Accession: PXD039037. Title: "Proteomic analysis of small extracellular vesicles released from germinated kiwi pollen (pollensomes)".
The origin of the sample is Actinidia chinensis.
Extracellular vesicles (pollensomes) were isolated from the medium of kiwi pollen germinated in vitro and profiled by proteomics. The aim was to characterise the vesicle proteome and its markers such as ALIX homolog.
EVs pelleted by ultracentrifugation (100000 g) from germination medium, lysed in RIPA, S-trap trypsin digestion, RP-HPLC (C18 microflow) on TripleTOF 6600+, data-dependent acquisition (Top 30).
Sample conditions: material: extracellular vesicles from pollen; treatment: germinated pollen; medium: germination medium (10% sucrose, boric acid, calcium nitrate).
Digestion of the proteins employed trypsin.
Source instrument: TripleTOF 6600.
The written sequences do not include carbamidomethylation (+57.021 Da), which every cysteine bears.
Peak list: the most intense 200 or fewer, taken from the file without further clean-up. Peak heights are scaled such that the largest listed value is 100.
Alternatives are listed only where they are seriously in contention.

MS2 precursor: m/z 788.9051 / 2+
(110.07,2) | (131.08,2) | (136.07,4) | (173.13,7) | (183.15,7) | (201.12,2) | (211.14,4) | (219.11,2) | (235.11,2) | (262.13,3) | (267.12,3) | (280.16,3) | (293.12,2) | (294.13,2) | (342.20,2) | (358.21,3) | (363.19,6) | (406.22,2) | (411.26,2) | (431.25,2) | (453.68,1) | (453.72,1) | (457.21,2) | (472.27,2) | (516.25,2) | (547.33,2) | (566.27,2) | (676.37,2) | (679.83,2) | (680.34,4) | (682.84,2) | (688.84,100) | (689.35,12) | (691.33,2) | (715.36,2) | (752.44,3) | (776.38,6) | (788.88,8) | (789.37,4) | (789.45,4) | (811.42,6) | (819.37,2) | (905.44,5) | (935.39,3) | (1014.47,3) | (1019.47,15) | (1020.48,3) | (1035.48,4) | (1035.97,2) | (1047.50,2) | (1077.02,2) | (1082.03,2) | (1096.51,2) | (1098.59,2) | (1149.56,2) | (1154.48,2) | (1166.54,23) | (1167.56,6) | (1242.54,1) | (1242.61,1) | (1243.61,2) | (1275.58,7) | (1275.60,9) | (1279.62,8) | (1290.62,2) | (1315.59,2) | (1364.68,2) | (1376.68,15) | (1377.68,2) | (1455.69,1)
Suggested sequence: SIPIFNENDAISTR
How sure: 99%
Could also be: n/a
PTMs: none | Formula: C68H109N19O24 | Backbone bonds with an ion: 8 of 13 | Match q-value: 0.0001 | Protein match: Delta-1-pyrroline-5-carboxylate synthase (CEY00_Acc16836, A0A2R6QKB7) | Residues: 146-159 | Order taken from the database: S1-I2, N8-D9, A10-I11, S12-R14
Matched peaks: 688.84 -> y12^2+, 1166.54 -> y10, 1019.47 -> y9, 1376.68 -> y12, 689.35 -> y12^2+ isotope, 1279.62 -> y11, 173.13 -> a2, 363.19 -> y3, 776.38 -> y7, 1167.56 -> y10 isotope, 905.44 -> y8, 680.34 -> y12-NH3^2+, 1020.48 -> y9 isotope, 280.16 -> b3-H2O, 201.12 -> b2, 411.26 -> b4, 547.33 -> y5, 1377.68 -> y12 isotope, 679.83 -> y12-H2O^2+